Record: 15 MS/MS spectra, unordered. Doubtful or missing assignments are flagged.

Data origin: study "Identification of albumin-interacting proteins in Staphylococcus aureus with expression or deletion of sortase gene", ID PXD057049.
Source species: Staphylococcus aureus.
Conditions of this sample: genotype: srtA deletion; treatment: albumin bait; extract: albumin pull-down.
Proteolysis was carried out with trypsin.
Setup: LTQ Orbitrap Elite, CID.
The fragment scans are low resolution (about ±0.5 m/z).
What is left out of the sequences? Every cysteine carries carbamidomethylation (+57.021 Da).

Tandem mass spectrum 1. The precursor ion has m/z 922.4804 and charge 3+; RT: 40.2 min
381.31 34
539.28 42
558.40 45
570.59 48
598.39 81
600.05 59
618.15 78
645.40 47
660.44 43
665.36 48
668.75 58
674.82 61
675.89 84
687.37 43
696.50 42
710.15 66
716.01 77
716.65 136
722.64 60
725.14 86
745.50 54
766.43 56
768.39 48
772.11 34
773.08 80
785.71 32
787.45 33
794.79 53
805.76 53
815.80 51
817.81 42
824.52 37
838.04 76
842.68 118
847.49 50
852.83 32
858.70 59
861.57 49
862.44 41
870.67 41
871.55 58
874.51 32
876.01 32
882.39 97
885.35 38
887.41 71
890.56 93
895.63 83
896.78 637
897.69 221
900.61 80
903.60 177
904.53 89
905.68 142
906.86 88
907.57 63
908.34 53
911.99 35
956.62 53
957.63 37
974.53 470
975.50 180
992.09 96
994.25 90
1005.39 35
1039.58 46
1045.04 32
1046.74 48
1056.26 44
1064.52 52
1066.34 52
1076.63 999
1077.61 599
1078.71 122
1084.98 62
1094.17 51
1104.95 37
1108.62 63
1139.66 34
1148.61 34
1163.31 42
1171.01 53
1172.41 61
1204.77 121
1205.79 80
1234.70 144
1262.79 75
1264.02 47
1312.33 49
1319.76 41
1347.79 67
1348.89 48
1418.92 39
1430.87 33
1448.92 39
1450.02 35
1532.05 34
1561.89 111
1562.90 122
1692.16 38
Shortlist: {"LGVRGDFNDPYITLKPEYEAAQIR": "99%"}
Error: +0.3 ppm
Assigned peaks:
558.40  y5
687.37  y6 +E
1076.63  y9 +PEY
1204.77  y10 +K
1418.92  y12 +TL
710.15  y12(2+)
1532.05  y13 +I
896.78  y15(2+) +PY
598.39  b6
745.50  b7 +F
974.53  b9 +ND
1234.70  b11 +PY
1347.79  b12 +I
1448.92  b13 +T
725.14  b13(2+)
1561.89  b14 +L
956.62  b9-H2O
957.63  b9-H2O+i
975.50  b9+i
1077.61  y9+i
1205.79  y10+i
1348.89  b12+i
1450.02  b13+i
1562.90  b14+i

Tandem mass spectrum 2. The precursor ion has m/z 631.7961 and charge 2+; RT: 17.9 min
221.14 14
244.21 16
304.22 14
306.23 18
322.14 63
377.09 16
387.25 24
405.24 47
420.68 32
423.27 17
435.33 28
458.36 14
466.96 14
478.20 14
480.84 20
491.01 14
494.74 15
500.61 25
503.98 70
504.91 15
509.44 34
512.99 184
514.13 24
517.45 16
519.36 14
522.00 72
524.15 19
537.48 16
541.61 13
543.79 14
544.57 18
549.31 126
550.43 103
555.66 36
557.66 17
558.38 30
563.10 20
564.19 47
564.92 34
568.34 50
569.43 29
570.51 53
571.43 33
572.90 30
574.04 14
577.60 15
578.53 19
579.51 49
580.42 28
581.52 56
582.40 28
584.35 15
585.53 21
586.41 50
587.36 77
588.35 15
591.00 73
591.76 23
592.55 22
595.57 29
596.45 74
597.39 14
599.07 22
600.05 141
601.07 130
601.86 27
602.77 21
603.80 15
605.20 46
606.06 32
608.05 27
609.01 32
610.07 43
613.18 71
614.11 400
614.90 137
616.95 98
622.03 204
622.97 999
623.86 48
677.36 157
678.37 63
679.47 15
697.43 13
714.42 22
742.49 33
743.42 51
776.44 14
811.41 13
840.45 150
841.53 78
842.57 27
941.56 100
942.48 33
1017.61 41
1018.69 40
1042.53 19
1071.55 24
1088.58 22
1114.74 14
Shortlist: {"YGTTYQNIM(ox)R": "99%"}
Error: +1.2 ppm
Assigned peaks:
435.33  y3 +IM(ox)R
549.31  y4 +N
677.36  y5 +Q
840.45  y6 +Y
941.56  y7 +T
586.41  b5
714.42  b6 +Q
1088.58  b9 +NIM(ox)
512.99  y8-H2O(2+)
405.24  b4-H2O
568.34  b5-H2O
1071.55  b9-NH3
622.97  parent-H2O(2+)
678.37  y5+i
841.53  y6+i
942.48  y7+i

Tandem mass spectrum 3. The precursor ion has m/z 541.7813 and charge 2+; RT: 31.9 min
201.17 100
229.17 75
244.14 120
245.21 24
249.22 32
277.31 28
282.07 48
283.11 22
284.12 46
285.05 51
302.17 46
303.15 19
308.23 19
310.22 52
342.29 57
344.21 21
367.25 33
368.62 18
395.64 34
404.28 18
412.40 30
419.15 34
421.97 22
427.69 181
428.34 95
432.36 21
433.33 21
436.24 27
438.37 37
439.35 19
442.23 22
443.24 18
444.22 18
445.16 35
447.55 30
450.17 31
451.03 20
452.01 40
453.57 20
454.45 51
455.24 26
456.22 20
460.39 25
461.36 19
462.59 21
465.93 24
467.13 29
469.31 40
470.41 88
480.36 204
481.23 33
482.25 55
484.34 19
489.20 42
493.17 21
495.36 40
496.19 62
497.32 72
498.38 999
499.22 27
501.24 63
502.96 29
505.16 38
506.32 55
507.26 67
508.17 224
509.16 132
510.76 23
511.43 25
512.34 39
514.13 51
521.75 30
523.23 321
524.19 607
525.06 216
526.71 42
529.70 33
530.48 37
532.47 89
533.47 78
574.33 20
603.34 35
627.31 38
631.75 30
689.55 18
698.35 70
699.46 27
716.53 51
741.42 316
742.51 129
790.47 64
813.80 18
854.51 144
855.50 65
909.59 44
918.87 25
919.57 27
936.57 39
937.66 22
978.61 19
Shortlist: {"DLINM(ox)IGYK": "99%"}
Error: +0.2 ppm | Protein: Coenzyme A disulfide reductase (cdr, Q99VC0)
Assigned peaks:
310.22  y2 +YK
367.25  y3 +G
480.36  y4 +I
627.31  y5 +M(ox)
741.42  y6 +N
854.51  y7 +I
427.69  y7(2+)
229.17  b2 +DL
342.29  b3 +I
603.34  b5 +NM(ox)
716.53  b6 +I
936.57  b8 +GY
438.37  b4-H2O
698.35  b6-H2O
919.57  b8-NH3
201.17  a2
481.23  y4+i
742.51  y6+i
855.50  y7+i
937.66  b8+i

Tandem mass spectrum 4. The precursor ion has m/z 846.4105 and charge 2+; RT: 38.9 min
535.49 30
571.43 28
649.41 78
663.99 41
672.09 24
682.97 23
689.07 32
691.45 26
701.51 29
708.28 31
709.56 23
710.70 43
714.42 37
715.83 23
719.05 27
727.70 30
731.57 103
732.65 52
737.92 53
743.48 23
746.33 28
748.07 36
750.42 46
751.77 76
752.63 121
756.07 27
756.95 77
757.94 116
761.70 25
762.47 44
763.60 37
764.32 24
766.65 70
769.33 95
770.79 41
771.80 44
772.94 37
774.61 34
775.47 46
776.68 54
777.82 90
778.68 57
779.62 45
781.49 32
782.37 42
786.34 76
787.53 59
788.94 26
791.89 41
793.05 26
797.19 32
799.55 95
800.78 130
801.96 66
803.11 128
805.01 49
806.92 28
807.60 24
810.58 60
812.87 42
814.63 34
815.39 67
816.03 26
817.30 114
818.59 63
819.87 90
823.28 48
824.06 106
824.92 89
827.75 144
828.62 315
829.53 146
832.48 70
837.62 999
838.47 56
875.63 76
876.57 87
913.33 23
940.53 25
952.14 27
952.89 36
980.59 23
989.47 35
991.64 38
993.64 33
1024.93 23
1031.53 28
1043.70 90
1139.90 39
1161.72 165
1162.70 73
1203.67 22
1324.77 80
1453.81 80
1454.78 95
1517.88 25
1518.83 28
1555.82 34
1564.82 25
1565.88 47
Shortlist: {"HTEYGNDLLNNFVR": "99%"}
Error: +0.1 ppm | Protein: GMP synthase [glutamine-hydrolyzing] (guaA, P64296)
Assigned peaks:
535.49  y4
649.41  y5 +N
762.47  y6 +L
875.63  y7 +L
1161.72  y10 +GND
1324.77  y11 +Y
1453.81  y12 +E
817.30  b7
1043.70  b9 +LL
1517.88  b13
837.62  parent-H2O(2+)
1162.70  y10+i
1518.83  b13+i

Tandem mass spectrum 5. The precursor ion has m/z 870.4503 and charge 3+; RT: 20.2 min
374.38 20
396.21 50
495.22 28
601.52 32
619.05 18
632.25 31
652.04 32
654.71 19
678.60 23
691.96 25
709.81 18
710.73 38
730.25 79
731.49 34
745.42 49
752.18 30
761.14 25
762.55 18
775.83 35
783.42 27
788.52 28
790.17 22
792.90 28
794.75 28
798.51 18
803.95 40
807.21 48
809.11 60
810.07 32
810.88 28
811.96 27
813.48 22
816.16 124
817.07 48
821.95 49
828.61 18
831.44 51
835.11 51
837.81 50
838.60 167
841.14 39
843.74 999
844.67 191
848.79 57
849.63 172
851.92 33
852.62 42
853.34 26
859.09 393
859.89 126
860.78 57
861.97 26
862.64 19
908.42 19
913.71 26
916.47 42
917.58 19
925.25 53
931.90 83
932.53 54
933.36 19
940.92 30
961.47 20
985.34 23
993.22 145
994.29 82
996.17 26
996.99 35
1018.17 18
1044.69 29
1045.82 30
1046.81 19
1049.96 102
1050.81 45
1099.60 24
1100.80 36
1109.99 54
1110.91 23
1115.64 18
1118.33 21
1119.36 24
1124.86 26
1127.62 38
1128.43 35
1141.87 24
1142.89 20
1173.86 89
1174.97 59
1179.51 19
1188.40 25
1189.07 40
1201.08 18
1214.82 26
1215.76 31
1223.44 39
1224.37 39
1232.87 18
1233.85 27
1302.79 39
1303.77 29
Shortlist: {"QGGLGVIHKNM(ox)GVEEQADEVQKVK": "99%"}
Error: +0.4 ppm | Protein: Inosine-5'-monophosphate dehydrogenase (guaB, P65169)
Assigned peaks:
601.52  y5
916.47  y8 +ADE
1044.69  y9 +Q
1302.79  y11 +EE
993.22  y17(2+)
1049.96  y18(2+) +I
838.60  b16-H2O(2+)
931.90  b18-NH3(2+) or b18-H2O(2+)
1173.86  b22-H2O(2+) or y10
917.58  y8+i
1303.77  y11+i

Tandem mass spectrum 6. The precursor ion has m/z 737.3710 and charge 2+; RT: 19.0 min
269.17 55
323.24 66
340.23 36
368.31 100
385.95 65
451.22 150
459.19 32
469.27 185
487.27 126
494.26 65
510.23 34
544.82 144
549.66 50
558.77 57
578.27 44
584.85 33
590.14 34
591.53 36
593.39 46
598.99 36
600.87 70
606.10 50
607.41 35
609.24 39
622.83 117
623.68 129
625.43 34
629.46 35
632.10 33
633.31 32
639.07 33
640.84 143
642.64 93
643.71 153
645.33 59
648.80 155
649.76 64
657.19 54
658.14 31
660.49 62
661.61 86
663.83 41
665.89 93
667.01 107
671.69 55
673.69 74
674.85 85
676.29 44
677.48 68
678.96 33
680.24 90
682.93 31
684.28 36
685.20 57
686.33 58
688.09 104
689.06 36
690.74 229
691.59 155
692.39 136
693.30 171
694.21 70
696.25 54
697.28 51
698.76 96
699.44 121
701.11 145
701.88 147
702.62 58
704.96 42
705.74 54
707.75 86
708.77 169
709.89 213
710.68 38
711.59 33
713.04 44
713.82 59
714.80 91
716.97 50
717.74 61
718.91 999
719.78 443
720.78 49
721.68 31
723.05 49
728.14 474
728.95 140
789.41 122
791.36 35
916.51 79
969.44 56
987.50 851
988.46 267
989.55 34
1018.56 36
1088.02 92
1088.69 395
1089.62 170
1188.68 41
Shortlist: {"LGQSTGFDYTRTK": "90%"}
Error: +1.0 ppm
Assigned peaks:
987.50  y8
1088.69  y9 +T
544.82  y9(2+)
487.27  b5
368.31  b4-H2O
469.27  b5-H2O
789.41  b8-NH3
728.14  parent-H2O(2+)
988.46  y8+i
1089.62  y9+i

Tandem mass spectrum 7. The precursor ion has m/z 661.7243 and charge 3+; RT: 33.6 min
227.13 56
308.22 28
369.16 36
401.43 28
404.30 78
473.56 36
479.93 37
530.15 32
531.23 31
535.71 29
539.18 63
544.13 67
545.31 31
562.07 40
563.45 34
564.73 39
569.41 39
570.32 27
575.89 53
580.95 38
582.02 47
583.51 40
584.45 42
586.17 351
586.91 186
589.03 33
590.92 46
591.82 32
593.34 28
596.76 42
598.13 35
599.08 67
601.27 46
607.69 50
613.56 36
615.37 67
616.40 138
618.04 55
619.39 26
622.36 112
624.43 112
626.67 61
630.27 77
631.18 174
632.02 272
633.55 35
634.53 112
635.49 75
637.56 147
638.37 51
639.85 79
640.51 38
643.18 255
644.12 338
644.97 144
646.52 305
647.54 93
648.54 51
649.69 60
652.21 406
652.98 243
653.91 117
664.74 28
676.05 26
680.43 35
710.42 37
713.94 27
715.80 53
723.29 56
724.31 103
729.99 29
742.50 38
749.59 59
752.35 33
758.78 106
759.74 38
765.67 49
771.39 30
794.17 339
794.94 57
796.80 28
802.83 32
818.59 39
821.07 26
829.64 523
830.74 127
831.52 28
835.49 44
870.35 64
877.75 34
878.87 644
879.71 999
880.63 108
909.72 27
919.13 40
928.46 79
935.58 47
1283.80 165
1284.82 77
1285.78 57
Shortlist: {"LLVAAAIGISKDTDIRAQK": "99%"}
Error: -0.7 ppm | Protein: Inosine-5'-monophosphate dehydrogenase (guaB, P65169)
Assigned peaks:
615.37  y5
758.78  y14(2+)
794.17  y15(2+) +A
829.64  y16(2+) +A
878.87  y17(2+) +V
935.58  y18(2+) +L
227.13  b2 +LL
652.21  b7
909.72  b10 +GIS
634.53  b7-H2O
624.43  a7 or y18(3+)

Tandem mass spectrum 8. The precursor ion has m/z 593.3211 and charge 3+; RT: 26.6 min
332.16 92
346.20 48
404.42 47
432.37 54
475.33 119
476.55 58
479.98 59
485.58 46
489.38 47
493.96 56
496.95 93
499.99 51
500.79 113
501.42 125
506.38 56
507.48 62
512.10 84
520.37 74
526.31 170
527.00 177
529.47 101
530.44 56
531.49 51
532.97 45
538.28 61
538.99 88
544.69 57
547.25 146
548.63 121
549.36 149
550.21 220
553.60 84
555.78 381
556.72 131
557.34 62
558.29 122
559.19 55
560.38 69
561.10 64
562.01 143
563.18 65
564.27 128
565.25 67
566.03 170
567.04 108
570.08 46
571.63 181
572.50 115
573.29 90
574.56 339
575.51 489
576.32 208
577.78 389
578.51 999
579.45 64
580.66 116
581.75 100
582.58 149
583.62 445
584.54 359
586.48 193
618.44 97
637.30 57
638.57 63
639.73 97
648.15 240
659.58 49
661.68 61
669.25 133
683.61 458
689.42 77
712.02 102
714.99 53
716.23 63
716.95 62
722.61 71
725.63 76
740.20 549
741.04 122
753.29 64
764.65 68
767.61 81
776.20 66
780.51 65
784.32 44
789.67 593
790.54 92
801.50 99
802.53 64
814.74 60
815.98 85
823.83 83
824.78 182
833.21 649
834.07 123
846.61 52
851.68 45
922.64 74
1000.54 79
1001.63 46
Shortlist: {"ISVLSDKAYYYATKR": "99%"}
Error: +0.2 ppm | Protein: Poly(ribitol-phosphate) beta-N-acetylglucosaminyltransferase TarS (tarS, A0A0H3JPC6)
Assigned peaks:
475.33  y4
801.50  y6 +YY
582.58  y9(2+) +KAY
639.73  y10(2+) +D
683.61  y11(2+) +S
740.20  y12(2+) +L
789.67  y13(2+) +V
833.21  y14(2+) +S
555.78  y14(3+)

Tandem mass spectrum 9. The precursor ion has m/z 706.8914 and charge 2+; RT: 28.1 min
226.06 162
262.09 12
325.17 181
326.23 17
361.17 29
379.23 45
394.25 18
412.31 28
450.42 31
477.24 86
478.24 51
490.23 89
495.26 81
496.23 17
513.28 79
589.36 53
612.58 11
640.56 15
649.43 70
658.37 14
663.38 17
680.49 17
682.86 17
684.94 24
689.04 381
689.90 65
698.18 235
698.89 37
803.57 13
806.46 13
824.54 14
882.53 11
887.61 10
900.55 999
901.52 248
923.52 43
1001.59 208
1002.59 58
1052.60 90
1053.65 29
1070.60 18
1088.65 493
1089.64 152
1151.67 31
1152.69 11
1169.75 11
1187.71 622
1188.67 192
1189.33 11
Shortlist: {"NINIALGNIEVDK": "60%"}
Assigned peaks:
262.09  y2 +DK
361.17  y3 +V
490.23  y4 +E
923.52  b9
1052.60  b10 +E
1151.67  b11 +V
325.17  b3-NH3
698.18  parent-H2O(2+)
1152.69  b11+i

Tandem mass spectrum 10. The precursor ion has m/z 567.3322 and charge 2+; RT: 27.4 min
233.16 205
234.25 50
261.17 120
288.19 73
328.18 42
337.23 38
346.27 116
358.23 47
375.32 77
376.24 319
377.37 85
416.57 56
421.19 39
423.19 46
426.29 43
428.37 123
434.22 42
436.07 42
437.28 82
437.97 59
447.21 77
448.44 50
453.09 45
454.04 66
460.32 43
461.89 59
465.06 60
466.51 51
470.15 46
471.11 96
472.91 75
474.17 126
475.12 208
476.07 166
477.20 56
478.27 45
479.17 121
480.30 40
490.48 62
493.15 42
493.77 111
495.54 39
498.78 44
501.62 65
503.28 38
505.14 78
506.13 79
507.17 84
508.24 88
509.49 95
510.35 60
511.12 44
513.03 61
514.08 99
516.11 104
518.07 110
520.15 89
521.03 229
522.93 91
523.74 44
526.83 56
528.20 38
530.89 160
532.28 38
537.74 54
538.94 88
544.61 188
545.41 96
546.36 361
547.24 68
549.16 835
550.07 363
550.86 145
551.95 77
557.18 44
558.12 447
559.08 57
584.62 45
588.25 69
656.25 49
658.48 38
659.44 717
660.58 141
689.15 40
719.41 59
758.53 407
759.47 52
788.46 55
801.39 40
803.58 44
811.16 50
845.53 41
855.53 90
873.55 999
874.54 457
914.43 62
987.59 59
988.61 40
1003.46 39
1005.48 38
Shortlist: {"FIDVLAEKAK": "99%"}
Error: +0.6 ppm | Protein: Adenylosuccinate lyase (purB, Q99SX9)
Assigned peaks:
346.27  y3 +KAK
546.36  y5 +AE
659.44  y6 +L
758.53  y7 +V
873.55  y8 +D
437.28  y8(2+)
493.77  y9(2+) +I
261.17  b2 +FI
376.24  b3 +D
788.46  b7
987.59  b9 +KA
855.53  y8-H2O
358.23  b3-H2O
233.16  a2
558.12  parent-H2O(2+)
377.37  b3+i
547.24  y5+i
660.58  y6+i
759.47  y7+i
874.54  y8+i
988.61  b9+i

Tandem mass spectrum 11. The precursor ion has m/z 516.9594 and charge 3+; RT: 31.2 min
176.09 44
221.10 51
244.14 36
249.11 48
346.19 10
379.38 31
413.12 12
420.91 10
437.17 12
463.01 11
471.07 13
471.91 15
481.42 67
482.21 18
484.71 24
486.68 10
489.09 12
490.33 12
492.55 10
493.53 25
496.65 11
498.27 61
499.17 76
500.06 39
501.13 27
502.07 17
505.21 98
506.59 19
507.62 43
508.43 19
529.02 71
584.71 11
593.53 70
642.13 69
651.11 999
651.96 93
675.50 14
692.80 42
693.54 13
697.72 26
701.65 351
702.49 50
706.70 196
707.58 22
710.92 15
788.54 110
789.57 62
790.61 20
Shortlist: {"FTDEALDILKQKK": "99%"}
Error: +0.3 ppm | Protein: Bifunctional purine biosynthesis protein PurH (purH, P67543)
Assigned peaks:
379.38  y6(2+)
493.53  y8(2+) +LD
529.02  y9(2+) +A
593.53  y10(2+) +E
651.11  y11(2+) +D
701.65  y12(2+) +T
249.11  b2 +FT
221.10  a2

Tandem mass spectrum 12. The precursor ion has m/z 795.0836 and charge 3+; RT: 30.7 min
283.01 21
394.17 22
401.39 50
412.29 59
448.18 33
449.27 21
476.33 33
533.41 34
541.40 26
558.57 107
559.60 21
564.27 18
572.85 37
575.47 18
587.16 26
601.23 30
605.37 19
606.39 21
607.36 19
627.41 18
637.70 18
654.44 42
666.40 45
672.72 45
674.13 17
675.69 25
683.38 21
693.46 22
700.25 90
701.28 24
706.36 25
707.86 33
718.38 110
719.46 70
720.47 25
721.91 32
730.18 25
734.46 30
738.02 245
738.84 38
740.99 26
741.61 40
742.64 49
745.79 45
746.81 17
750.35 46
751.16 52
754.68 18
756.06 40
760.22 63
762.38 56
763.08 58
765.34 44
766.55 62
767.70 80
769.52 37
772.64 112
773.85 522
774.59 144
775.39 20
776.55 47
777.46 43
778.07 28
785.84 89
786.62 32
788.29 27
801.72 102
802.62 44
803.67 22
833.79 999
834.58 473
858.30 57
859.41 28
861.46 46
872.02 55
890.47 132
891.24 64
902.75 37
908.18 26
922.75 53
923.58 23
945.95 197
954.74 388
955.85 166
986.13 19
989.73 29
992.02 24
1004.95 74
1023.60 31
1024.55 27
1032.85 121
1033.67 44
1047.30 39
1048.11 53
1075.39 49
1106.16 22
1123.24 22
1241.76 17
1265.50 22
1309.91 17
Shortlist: {"GDM(ox)GVEIPPEKVPM(ox)VQKDLIR": "99%"}
Error: +0.1 ppm | Protein: Pyruvate kinase (pyk, Q99TG5)
Assigned peaks:
401.39  y3 +LIR
772.64  y6 +QKD
558.57  y9(2+) +PM(ox)V
833.79  y14(2+)
890.47  y15(2+) +I
954.74  y16(2+) +E
1032.85  y18(2+) +GV
1106.16  y19(2+) +M(ox)
738.02  y19(3+)
476.33  b5
718.38  b7 +EI
700.25  b7-H2O
945.95  y16-H2O(2+) or y16-NH3(2+)
701.28  b7-H2O+i

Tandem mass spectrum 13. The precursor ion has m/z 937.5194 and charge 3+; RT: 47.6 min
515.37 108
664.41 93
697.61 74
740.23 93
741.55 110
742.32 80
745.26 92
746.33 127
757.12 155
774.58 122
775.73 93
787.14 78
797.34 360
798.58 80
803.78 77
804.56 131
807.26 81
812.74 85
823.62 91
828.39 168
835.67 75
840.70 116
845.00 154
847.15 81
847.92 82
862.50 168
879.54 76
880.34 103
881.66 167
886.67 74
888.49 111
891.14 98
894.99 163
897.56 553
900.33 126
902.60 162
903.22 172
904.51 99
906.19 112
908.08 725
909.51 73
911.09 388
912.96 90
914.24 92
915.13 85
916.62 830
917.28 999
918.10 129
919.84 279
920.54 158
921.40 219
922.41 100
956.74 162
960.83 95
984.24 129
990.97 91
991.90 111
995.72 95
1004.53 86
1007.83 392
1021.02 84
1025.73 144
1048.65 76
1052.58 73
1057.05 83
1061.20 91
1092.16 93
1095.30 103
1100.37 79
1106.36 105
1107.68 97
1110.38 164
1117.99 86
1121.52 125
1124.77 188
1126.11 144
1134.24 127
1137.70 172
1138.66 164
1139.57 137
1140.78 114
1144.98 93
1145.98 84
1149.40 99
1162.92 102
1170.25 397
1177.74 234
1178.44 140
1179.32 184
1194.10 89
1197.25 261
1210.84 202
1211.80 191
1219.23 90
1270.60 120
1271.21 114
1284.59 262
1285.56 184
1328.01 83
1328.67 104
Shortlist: {"RPSDVLEIREILEEQKANISVFPK": "90%"}
Error: +0.9 ppm | Protein: Pyruvate kinase (pyk, Q99TG5)
Assigned peaks:
804.56  y7
1007.83  y17(2+)
1328.01  y23(2+)
797.34  b7
840.70  b14(2+)
904.51  b15(2+) +Q
1061.20  b18(2+) +KAN
1210.84  b21(2+) +ISV
1048.65  b9-H2O

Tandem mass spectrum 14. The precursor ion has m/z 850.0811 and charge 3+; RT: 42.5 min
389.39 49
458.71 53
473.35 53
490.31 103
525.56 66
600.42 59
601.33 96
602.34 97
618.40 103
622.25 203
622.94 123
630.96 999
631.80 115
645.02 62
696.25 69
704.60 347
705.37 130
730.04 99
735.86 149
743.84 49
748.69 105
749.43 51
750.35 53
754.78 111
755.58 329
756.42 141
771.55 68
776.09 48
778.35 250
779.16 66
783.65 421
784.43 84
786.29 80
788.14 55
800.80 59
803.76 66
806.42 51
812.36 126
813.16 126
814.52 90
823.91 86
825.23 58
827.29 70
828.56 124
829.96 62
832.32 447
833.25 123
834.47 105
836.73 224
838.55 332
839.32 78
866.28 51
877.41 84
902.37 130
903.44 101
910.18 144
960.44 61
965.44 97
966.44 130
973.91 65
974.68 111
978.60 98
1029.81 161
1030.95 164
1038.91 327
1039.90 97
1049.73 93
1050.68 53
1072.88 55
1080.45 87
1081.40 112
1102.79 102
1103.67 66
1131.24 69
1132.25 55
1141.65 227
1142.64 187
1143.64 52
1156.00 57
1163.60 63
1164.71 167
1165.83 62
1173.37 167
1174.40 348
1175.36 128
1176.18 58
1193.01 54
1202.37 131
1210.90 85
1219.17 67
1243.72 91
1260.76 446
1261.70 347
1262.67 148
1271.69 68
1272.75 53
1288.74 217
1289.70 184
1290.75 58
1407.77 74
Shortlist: {"LSSGKEQFTYFPNFFHQTGQGK": "99%"}
Error: +1.3 ppm | Protein: Lipoteichoic acid synthase (ltaS, Q99VQ4)
Assigned peaks:
389.39  y4
490.31  y5 +T
618.40  y6 +Q
755.58  y7 +H
902.37  y8 +F
1049.73  y9 +F
525.56  y9(2+)
1163.60  y10 +N
1260.76  y11 +P
630.96  y11(2+)
1407.77  y12 +F
704.60  y12(2+)
786.29  y13(2+) +Y
836.73  y14(2+) +T
910.18  y15(2+) +F
1038.91  y17(2+) +EQ
1102.79  y18(2+) +K
1131.24  y19(2+) +G
754.78  y19(3+)
1174.40  y20(2+) +S
783.65  y20(3+)
602.34  b6
877.41  b8 +QF
978.60  b9 +T
1141.65  b10 +Y
1288.74  b11 +F
645.02  b11(2+)
823.91  b14(2+) +PNF
966.44  b16(2+) +FH
1173.37  b20(2+)
600.42  y6-H2O
756.42  y7+i
1050.68  y9+i
1142.64  b10+i
1261.70  y11+i
1289.70  b11+i

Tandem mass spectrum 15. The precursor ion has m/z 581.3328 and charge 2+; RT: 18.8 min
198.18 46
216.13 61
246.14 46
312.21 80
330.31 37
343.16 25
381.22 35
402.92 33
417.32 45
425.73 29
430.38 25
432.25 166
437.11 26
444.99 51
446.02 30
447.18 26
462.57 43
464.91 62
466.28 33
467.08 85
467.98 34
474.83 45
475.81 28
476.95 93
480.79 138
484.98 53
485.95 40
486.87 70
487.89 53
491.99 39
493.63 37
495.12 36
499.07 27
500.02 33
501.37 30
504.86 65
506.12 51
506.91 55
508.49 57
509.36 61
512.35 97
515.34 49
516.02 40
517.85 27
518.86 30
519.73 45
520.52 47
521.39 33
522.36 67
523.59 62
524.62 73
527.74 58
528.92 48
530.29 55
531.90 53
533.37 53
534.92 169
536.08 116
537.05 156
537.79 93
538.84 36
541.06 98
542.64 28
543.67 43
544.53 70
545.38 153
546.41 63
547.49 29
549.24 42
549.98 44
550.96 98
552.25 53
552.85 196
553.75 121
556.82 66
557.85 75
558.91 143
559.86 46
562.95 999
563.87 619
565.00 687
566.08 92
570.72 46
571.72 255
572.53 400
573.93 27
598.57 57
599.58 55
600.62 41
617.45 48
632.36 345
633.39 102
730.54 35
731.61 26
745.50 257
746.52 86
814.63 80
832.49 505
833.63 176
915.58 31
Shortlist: {"DKTSIRNTVK": "90%"}
Error: -0.2 ppm
Assigned peaks:
246.14  y2 +VK
617.45  y5 +RNT
730.54  y6 +I
432.25  b4
545.38  b5 +I
216.13  a2
572.53  parent-H2O(2+)
546.41  b5+i